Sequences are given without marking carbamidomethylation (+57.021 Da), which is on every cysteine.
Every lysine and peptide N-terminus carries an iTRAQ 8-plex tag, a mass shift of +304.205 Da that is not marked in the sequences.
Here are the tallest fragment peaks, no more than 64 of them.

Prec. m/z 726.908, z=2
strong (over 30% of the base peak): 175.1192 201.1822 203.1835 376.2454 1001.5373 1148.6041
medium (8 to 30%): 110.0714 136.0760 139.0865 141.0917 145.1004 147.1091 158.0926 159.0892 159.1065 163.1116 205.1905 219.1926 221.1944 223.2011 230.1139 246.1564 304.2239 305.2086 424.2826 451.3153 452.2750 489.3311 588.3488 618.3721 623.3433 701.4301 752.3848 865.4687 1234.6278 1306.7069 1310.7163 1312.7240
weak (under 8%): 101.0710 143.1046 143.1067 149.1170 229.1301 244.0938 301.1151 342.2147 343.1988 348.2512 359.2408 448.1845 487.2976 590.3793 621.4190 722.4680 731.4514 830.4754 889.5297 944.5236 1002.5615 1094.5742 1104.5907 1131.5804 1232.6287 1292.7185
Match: FGNEITQLAR
Confidence: 0.99
Share of listed intensity explained: 29%
Bonds covered: 9 of 9
Protein: Nuclear protein localization protein 4 homolog (NPLOC4, A0A8C2S5G0)
Protein positions: 462-471
Taxon: Capra hircus
Residues whose order the peaks leave open: none
Peak labels:
ion	m/z
imm(Q)	101.0710
y1-NH3	158.0926
y1	175.1192
y2-NH3	229.1301
y2	246.1564
internal GNE	301.1151
y3-NH3	342.2147
internal ITQ	343.1988
y3	359.2408
a1	424.2826
b1	452.2750
y4	487.2976
y5	588.3488
b3	623.3433
y6	701.4301
b4	752.3848
y7	830.4754
b5	865.4687
y8	944.5236
y9	1001.5373
b7	1094.5742

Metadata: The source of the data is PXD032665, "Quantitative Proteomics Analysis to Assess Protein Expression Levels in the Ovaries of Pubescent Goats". Species of origin: Capra hircus. Sample conditions: strain: Anhui white goat; material: ovary; itraq mix: prepubertal and pubertal ovaries. The peptides result from digestion with trypsin. MS/MS acquired on Q Exactive HF.